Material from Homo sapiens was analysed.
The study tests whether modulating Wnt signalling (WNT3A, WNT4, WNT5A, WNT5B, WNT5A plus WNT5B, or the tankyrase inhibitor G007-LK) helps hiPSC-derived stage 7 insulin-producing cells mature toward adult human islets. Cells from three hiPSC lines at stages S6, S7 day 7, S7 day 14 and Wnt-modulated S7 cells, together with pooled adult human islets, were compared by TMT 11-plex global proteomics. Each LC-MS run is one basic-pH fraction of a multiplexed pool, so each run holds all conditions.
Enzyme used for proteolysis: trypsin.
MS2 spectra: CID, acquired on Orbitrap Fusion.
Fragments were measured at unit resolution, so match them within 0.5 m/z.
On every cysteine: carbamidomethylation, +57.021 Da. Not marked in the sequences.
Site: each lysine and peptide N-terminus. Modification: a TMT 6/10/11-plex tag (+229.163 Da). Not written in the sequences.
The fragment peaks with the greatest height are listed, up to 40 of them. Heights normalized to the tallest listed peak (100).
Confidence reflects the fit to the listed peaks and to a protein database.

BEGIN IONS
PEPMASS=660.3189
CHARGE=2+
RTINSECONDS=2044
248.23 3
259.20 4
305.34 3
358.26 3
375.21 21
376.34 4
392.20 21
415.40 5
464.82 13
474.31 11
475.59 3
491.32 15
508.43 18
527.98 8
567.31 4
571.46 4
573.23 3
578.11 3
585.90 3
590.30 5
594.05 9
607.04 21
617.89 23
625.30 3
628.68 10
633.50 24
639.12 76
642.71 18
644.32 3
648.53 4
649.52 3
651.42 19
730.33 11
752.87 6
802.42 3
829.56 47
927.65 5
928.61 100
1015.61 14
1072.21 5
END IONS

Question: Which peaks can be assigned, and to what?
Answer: y_2 +ND at 248.23, y_3 +G at 305.34, y_4 +S at 392.20, y_5 +V at 491.32, y_6 +V at 590.30, b_3 +SSY at 567.31, b_4 +Y at 730.33, b_5 +V at 829.56, b_6 +V at 928.61, b_7 +S at 1015.61, y_4-NH3 at 375.21, y_5-NH3 at 474.31, y_6-NH3 at 573.23, parent-H2O++ at 651.42

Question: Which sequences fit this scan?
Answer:
1. SSYYVVSGND - 0.99